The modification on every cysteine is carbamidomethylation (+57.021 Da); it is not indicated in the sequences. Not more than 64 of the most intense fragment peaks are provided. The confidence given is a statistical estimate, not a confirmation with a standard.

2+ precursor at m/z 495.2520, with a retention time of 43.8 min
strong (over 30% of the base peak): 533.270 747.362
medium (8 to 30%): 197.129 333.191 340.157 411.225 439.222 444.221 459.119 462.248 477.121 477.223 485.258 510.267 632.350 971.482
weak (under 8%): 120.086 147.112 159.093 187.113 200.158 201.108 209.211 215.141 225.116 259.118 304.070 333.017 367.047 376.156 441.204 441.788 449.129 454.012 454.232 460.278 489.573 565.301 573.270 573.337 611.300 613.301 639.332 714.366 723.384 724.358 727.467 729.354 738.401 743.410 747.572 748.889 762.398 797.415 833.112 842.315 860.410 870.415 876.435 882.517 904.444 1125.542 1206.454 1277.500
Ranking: {"EIDVAEWK": 0.99}
Mods: none; Formula: C45H68N10O15; Calculated mass: 988.4866 Da; Precursor error: +2.9 ppm; Residues whose order the peaks leave open: E1-I2, D3-V4, A5-E6
Assigned peaks:
147.11 y1
159.09 imm W
215.14 a2
333.19 y2
439.22 b4-H2O
444.22 y3-H2O
533.27 y4
729.35 y6-H2O
747.36 y6

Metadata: Sample species: Gossypium hirsutum. The study developed an alkaline extraction with an acidified ethanol gossypol-removal step to make a cottonseed meal protein isolate fit for human food. Label-free shotgun proteomics compared the isolate before and after gossypol removal, with three biological replicates each. Digestibility fractions from an in vitro pepsin and trypsin/chymotrypsin assay were also profiled. Enzyme used for proteolysis: trypsin. What were the spectra measured on? TripleTOF 6600.